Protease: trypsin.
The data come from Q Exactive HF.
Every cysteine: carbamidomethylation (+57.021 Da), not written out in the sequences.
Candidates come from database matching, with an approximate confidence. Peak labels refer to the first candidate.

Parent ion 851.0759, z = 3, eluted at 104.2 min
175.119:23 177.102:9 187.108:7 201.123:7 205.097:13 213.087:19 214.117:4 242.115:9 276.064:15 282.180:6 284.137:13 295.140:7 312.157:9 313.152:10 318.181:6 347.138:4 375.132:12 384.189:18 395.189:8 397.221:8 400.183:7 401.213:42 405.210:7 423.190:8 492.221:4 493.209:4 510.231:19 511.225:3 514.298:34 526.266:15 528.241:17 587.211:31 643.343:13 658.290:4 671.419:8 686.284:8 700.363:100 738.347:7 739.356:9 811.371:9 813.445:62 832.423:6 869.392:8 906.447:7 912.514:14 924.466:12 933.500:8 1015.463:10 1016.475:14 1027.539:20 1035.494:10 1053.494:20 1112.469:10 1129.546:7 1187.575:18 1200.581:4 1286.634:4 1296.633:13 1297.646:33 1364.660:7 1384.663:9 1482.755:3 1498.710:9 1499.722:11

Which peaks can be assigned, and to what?
y1 +R 175.12 | y3 +PE 401.21 | y4 +L 514.30 | y5 +E 643.34 | y6 +G 700.36 | y7 +I 813.45 | y8 +V 912.51 | y9 +D 1027.54 | y10 +C 1187.58 | y11 +V 1286.63 | y13 +PD 1498.71 | b3 +SGP 242.12 | b4 +A 313.15 | b5 +S 400.18 | b6 +Q 528.24 | b8 +PW 811.37 | b9 +L 924.47 | b10 +E 1053.49 | b13 +PDV 1364.66 | y3-NH3 384.19 | y12-NH3 1384.66 | b4-H2O 295.14 | b6-H2O 510.23 | b9-H2O 906.45 | b10-H2O 1035.49 | a3 214.12 | int(PD) 213.09 | int(CD) 276.06 | int(PW) 284.14 | int(PDV) 312.16 | int(DVC) 375.13 | int(PWL) 397.22 | int(PWLE) 526.27 | int(PDVCD) 587.21 | int(PDVCDV) 686.28 | int(PWLEPD) 738.35 | y13 M+1 1499.72

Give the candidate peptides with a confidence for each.
SGPASQPWLEPDVCDVIGELPER, probability 99%

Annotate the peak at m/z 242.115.
The ion at m/z 242.115 is b3, corresponding to the first 3 residues (SGP), charge 1+.

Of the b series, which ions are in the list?
b3, b4, b5, b6, b8, b9, b10 and b13.

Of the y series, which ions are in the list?
y1, y3, y4, y5, y6, y7, y8, y9, y10, y11 and y13.

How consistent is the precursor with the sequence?
Theoretical m/z 851.0760; mass error -0.1 ppm.